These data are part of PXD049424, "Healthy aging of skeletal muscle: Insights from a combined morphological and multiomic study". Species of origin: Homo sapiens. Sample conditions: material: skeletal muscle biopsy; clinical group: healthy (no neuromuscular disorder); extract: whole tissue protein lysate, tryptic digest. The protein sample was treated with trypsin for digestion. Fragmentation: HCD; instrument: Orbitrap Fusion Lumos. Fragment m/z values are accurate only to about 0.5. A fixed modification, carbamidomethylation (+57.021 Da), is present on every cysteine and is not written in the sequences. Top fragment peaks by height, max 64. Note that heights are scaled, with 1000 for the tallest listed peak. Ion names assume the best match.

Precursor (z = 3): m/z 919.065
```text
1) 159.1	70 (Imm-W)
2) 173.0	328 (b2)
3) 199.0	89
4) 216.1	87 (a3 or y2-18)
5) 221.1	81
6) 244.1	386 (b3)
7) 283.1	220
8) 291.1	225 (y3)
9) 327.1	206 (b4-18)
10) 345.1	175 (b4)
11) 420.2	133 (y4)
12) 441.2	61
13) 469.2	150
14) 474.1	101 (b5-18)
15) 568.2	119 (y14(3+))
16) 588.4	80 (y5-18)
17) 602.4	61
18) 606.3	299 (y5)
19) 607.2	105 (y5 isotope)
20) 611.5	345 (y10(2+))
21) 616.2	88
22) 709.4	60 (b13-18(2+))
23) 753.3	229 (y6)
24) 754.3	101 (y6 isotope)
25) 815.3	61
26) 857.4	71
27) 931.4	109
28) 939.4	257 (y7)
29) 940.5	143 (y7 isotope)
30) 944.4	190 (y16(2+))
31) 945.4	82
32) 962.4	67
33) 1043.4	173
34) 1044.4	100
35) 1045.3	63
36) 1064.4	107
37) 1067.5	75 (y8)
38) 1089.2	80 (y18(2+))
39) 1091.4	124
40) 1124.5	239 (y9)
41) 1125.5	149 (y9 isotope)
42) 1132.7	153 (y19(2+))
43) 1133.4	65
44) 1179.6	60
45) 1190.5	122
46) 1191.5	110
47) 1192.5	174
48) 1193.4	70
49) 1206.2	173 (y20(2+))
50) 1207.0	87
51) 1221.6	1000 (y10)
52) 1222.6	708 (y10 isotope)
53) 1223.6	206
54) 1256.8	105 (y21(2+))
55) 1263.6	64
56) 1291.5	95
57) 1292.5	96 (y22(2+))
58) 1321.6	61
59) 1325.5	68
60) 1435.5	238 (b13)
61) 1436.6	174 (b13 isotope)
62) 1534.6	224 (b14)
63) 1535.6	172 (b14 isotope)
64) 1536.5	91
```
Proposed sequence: DGATFSCEVSHDEVPGQWFWEGSK, 99%
PTMs: only the fixed ones
Formula: C122H167N31O41S
Intensity explained: 71%
Protein match: Isoform 7 of Obscurin (OBSCN, Q5VST9-7)
Location: 2645-2668
Neutral mass: 2754.173 Da
Stretches of unproven order: D1-G2, C7-E8, V9-S10, H11-E13, G22-K24